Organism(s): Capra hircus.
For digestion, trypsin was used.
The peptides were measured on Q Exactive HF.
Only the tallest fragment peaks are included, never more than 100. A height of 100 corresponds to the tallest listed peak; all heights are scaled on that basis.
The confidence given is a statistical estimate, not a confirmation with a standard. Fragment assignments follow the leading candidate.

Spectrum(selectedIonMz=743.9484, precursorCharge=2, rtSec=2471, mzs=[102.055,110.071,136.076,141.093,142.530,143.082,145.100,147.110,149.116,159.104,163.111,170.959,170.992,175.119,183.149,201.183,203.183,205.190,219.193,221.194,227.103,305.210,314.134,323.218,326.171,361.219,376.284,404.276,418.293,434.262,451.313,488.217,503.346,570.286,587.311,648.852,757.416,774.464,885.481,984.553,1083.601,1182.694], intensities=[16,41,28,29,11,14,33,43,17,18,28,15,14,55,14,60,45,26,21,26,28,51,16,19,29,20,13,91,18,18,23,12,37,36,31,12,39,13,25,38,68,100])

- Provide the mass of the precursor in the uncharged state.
  1485.882 Da, found by subtracting 1.00728 from the m/z and multiplying the difference by 2.

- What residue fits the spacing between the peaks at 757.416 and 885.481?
  Observed 128.065, residue mass 128.059, matched to glutamine (Q).

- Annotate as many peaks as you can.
  y1 (175.119), y3 (361.219), y5 (587.311), y7 (757.416), y8 (885.481), y9 (984.553), y10 (1083.601), b1 (404.276), b2 (503.346), y5-NH3 (570.286), a1 (376.284), int. PEV (326.171), imm. E (102.055), whole tag (305.210)

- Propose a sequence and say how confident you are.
  [iTRAQ8plex]-VVVQGIPEVSR 99%

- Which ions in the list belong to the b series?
  b1 and b2.

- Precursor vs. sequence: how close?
  A theoretical m/z of 743.9484 puts the error at 0.0 ppm.

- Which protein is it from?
  DNA-directed RNA polymerase subunit (POLR3A, A0A452DL11), residues 1258 to 1268; it is shared, with other genes numbering 2.